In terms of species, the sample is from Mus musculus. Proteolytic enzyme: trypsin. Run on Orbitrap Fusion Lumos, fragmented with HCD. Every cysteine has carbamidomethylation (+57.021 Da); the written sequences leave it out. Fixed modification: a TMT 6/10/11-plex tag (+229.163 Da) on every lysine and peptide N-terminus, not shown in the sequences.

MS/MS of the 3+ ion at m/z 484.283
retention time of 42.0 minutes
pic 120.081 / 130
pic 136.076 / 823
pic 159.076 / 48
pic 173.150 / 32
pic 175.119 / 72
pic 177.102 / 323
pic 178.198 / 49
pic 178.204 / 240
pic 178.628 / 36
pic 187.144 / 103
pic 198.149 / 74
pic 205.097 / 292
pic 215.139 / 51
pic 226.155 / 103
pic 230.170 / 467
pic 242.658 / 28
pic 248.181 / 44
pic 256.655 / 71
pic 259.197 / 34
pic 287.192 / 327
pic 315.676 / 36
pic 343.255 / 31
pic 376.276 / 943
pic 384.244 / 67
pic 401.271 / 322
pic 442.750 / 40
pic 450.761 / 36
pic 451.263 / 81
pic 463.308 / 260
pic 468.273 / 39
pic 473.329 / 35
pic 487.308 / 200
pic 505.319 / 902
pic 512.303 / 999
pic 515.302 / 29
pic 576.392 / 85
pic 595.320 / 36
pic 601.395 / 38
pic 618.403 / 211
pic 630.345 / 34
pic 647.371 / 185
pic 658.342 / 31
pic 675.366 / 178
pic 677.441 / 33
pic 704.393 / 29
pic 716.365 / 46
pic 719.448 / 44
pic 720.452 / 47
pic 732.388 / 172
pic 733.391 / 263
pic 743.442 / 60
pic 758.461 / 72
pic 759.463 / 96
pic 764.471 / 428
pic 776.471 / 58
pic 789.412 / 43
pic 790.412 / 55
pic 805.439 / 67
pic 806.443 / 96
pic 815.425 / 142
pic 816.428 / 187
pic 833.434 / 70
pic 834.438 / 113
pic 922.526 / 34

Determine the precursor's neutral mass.
First m/z − 1.00728, then × 3: 1449.827 Da.

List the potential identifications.
GPQYGTLEK
Confidence: high
Other contenders: none close

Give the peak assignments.
136.076: imm(Y), 159.076: int. GT, 187.144: int. TL-CO, 215.139: int. TL, 230.170: whole tag, 259.197: a1+, 287.192: b1+, 376.276: y1+, 384.244: b2+, 487.308: y2-H2O+, 505.319: y2+, 512.303: b3+, 618.403: y3+, 647.371: a4+, 658.342: b4-NH3+, 675.366: b4+, 704.393: a5+, 719.448: y4+, 732.388: b5+, 758.461: y5-H2O+, 776.471: y5+, 805.439: a6+, 815.425: b6-H2O+, 833.434: b6+